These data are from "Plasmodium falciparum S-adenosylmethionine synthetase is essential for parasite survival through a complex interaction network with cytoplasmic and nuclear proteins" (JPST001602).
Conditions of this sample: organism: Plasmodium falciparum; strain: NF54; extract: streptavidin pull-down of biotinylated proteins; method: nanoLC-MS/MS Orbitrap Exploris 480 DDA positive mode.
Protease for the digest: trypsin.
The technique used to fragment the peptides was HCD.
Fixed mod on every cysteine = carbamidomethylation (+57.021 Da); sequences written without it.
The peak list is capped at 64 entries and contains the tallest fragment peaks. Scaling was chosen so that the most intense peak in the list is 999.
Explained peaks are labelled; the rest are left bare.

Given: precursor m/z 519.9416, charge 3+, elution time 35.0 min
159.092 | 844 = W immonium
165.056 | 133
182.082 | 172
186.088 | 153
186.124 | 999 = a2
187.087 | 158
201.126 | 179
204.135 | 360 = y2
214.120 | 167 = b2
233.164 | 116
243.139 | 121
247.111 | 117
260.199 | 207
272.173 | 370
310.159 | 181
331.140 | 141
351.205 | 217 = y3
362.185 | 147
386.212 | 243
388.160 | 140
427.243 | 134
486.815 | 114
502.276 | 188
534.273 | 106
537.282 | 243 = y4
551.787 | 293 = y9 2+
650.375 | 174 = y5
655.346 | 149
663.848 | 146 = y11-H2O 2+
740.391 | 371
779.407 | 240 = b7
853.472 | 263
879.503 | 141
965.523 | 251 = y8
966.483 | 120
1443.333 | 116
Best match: NVELHSVELWFGK
Match probability: 99%
Molecular formula: C73H108N18O20; Calculated mass: 1556.7987 Da; Backbone bonds with an ion: 8 of 12; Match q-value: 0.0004; Measured neutral mass: 1556.803 Da